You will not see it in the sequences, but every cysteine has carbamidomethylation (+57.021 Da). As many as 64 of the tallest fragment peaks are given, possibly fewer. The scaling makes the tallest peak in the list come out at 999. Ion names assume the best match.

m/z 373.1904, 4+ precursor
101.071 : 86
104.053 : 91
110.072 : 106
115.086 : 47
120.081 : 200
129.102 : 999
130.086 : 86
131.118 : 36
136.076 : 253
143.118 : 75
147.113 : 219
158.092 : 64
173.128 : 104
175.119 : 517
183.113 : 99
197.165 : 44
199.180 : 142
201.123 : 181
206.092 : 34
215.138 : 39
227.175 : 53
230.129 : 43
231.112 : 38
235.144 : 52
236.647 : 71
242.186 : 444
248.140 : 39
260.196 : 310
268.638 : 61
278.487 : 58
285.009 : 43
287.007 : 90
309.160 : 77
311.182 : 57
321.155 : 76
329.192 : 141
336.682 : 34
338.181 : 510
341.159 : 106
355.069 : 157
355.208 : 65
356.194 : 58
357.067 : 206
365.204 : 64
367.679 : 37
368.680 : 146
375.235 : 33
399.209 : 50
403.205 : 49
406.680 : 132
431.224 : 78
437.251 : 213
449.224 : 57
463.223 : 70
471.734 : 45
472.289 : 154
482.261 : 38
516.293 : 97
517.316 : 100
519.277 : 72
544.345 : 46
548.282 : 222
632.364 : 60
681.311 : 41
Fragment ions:
mz,ion
175.119,y1 +R
338.181,y2 +Y
437.251,y3 +V
681.311,b6
341.159,b6^2+
406.680,b7^2+ +M
463.223,b8^2+ +I
158.092,y1-NH3
321.155,y2-NH3
548.282,y4-NH3
101.071,imm Q
104.053,imm M
110.072,imm H
136.076,imm Y
Matches:
- M[+15.9949]GNKPHMIQVYR: very likely
- MGNKPHM[+15.9949]IQVYR: long shot
The fragments leave the site open.
Modifications: oxidation on M1; Elemental formula: C64H104N20O17S2; Theoretical neutral mass: 1488.7330 Da; Explained intensity: 31%; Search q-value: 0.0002

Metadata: Sample from Mus musculus. The digest was prepared with trypsin.